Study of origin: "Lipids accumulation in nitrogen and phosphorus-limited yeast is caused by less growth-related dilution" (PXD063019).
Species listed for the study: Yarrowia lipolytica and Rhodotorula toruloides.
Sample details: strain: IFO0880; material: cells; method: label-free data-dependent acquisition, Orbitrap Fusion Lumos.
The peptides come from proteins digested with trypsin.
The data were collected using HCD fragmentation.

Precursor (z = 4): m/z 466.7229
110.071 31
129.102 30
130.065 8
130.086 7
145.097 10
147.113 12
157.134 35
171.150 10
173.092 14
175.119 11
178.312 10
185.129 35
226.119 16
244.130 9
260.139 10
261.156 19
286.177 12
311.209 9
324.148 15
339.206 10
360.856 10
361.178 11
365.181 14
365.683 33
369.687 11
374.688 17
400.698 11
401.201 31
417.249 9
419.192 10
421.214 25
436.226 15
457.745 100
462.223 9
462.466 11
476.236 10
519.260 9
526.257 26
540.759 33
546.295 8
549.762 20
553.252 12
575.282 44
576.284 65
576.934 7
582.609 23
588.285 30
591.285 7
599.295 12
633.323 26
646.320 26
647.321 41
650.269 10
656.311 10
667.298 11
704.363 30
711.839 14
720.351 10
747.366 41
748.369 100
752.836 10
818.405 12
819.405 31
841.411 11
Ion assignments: 147.11: y1 +K, 261.16: y2 +N, 417.25: y4 +GV, 546.30: y5 +E, 633.32: y6 +S, 704.36: y7 +A, 841.41: y8 +H, 421.21: y8 2+, 549.76: y10 2+ +EQ, 599.30: y11 2+ +V, 656.31: y12 2+ +N, 720.35: y13 2+ +Q, 526.26: y14 3+ +H, 588.29: y15 3+ +W, 553.25: b4, 667.30: b5 +N, 752.84: b13 2+, 129.10: y1-H2O, 130.09: y1-NH3, 244.13: y2-NH3, 476.24: y9-H2O 2+, 540.76: y10-H2O 2+, 647.32: y12-H2O 2+, 711.84: y13-NH3 2+, 650.27: b5-NH3, 260.14: a2, 462.22: precursor-H2O 4+, 462.47: precursor-NH3 4+, 110.07: imm(H)
Proposed sequence: TWHQNVEQHASEGVNK (prob. 0.99)
Precursor mass error: -1.9 ppm | Explained intensity: 38% | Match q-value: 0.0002 | Observed mass: 1862.862 Da | Order not fixed by the main ion series: E7-Q8